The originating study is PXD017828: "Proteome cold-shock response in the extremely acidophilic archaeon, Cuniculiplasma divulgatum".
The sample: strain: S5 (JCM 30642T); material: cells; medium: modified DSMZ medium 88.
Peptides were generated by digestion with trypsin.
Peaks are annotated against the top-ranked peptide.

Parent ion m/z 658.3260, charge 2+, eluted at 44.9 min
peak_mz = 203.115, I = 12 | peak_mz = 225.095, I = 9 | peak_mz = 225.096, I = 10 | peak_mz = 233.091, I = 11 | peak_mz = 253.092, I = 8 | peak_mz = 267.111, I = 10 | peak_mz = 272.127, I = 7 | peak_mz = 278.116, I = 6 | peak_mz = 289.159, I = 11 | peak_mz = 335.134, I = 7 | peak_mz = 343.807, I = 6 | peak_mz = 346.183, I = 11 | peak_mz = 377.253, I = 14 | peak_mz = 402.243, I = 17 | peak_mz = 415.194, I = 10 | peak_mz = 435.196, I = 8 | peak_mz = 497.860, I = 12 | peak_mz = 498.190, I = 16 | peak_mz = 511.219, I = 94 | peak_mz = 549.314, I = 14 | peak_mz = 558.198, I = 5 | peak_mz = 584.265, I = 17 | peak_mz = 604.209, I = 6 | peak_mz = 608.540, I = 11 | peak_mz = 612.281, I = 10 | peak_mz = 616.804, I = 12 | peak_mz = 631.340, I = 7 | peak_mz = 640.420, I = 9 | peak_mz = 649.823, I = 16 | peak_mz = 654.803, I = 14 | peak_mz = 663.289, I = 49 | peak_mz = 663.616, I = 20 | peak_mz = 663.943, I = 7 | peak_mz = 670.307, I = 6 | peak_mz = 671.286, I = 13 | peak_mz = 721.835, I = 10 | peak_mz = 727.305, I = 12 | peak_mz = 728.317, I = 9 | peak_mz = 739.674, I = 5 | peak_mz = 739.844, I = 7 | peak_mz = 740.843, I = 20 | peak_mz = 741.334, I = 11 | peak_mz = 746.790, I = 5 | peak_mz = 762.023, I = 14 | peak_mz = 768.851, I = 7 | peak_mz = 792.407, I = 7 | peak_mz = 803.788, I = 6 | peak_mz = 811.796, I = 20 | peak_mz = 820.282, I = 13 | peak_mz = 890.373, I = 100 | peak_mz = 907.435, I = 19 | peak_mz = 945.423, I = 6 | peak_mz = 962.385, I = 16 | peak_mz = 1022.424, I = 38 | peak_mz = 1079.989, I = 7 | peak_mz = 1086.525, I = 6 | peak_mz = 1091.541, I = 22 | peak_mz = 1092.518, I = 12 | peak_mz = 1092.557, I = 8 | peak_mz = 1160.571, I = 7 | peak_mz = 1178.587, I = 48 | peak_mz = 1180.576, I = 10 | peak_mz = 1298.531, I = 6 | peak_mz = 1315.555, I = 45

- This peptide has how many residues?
  It contains 11 residues.

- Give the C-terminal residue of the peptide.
  The residue is arginine (R).

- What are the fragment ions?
  1178.587 (y10), 1091.541 (y9), 907.435 (y7), 402.243 (y3), 649.823 (parent-NH3++), 549.314 (y4), 289.159 (y2), 225.096 (b2), 792.407 (y6), 1160.571 (y10-H2O)

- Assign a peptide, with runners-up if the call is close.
  HSAIDNEFINR (confident)